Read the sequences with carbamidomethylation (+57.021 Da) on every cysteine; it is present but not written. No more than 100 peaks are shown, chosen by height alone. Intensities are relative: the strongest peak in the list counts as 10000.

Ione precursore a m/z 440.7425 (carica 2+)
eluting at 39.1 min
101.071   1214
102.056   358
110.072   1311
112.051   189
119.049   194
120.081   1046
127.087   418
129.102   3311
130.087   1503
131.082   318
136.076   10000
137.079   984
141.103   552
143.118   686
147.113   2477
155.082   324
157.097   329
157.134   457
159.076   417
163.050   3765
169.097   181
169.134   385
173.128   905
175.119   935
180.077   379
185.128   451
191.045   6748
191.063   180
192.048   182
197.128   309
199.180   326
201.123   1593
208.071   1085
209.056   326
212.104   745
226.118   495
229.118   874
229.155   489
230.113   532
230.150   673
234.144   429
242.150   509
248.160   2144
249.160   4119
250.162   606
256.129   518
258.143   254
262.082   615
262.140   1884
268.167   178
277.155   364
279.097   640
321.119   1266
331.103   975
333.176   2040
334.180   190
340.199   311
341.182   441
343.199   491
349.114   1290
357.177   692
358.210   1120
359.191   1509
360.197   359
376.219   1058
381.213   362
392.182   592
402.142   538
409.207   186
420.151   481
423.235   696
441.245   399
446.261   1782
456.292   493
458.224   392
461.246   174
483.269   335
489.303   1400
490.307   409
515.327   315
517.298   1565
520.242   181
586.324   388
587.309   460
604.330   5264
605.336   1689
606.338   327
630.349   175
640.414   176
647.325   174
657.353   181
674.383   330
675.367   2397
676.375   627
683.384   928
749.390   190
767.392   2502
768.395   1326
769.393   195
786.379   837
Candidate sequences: {"LYDIQTK": "confident"}
Calculated monoisotopic mass: 879.4702 Da
Bond coverage: 6 of 6
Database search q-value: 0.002
Source protein: Large ribosomal subunit protein uL23c (D9Q98_008069, A0A9D4TI15)
Precursor neutral mass: 879.470 Da
Residues whose order the peaks leave open: none
Fragment ions: immonium Q 101.071; y1-H2O 129.102; y1-NH3 130.087; immonium Y 136.076; immonium Y isotope 137.079; y1 147.113; y2-H2O 230.150; y2 248.160; a2 249.160; a2 isotope 250.162; b2 277.155; int IQT 343.199; int DIQ 357.177; y3-H2O 358.210; y3-NH3 359.191; y3-NH3 isotope 360.197; y3 376.219; b3 392.182; int DIQT 458.224; y4 489.303; y4 isotope 490.307; int YDIQ 520.242; y5-H2O 586.324; y5-NH3 587.309; y5 604.330; y5 isotope 605.336; y5 2nd isotope 606.338; y6-H2O 749.390; y6 767.392; y6 isotope 768.395; y6 2nd isotope 769.393

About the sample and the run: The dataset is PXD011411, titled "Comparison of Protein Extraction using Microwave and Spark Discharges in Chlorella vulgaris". Species: Chlorella vulgaris. Protein cleavage by trypsin. Instrument: Q Exactive, HCD.